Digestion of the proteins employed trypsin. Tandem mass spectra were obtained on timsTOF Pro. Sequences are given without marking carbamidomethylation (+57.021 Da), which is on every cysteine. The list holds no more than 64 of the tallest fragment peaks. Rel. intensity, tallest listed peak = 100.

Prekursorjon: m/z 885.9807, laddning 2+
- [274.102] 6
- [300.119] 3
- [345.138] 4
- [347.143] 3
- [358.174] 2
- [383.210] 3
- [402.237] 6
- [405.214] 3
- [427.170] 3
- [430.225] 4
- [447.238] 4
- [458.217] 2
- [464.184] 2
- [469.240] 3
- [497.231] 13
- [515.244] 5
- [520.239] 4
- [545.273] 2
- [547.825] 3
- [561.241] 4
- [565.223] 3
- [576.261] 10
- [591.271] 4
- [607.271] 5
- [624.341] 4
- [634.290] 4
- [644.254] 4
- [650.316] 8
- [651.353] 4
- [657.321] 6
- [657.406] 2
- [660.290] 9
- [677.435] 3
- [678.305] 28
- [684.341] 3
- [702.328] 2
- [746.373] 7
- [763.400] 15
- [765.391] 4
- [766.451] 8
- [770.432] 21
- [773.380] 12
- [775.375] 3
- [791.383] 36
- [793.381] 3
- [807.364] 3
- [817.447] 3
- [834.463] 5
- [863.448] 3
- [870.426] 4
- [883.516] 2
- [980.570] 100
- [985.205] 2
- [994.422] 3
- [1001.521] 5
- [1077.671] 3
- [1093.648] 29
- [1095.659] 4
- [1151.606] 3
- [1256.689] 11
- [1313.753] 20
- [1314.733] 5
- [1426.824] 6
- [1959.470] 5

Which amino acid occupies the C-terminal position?
That is lysine (K).

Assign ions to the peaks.
| m/z | ion |
|---|---|
| 770.432 | y7 |
| 883.516 | y8 +L |
| 980.570 | y9 +P |
| 1093.648 | y10 +I |
| 1313.753 | y12 +GY |
| 1426.824 | y13 +L |
| 274.102 | b3 +SAD |
| 345.138 | b4 +A |
| 458.217 | b5 +L |
| 515.244 | b6 +G |
| 678.305 | b7 +Y |
| 791.383 | b8 +I |
| 1001.521 | b10 +PL |
| 497.231 | b6-H2O |
| 660.290 | b7-H2O |
| 773.380 | b8-H2O |
| 870.426 | b9-H2O |
| 430.225 | a5 |

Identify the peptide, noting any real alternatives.
SADALGYIPLPENVIAK
Posterior probability: 0.99
Other candidates: none found